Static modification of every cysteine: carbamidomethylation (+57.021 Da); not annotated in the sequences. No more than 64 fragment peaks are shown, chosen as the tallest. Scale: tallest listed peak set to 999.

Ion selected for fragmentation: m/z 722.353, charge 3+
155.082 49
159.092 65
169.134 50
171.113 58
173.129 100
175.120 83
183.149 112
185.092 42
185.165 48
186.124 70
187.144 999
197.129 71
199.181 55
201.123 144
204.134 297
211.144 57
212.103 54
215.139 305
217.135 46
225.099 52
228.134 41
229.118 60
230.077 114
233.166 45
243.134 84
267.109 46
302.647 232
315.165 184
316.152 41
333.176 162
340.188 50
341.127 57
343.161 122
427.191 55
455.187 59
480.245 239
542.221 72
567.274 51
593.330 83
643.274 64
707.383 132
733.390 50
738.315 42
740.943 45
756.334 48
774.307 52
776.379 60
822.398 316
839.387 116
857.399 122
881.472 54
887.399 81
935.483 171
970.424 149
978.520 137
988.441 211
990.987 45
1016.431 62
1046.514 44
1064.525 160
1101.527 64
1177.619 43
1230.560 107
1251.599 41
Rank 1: TLSTEHSTMIEIDNLFEGK (confidence 0.99)
Mods: none
Monoisotopic mass: 2164.0358 Da
Share of listed intensity explained: 69%
Precursor neutral mass: 2164.037 Da
Ion assignments: y2 at 204.134, y3 at 333.176, y4 at 480.245, y5 at 593.330, y7 at 822.398, y8 at 935.483, y9 at 1064.525, y10 at 1177.619, b2 at 215.139, b8 at 857.399, b9 at 988.441, b10 at 1101.527, b11 at 1230.560, y2-H2O at 186.124, y3-H2O at 315.165, y3-NH3 at 316.152, y9-H2O at 1046.514, b2-H2O at 197.129, b8-H2O at 839.387, b9-H2O at 970.424, a2 at 187.144, internal LS-CO at 173.129, internal LS at 201.123, internal HS at 225.099, internal NL at 228.134, internal ID at 229.118, internal DN at 230.077, internal IE at 243.134, internal EH at 267.109, internal IDN at 343.161, internal STEH at 455.187

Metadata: The sample comes from Echinococcus multilocularis. Conditions of this sample: material: metacestode vesicle tissue; method: nanoLC C18, Q Exactive, data-dependent label-free. The proteins were cleaved with trypsin. The fragments were produced by HCD.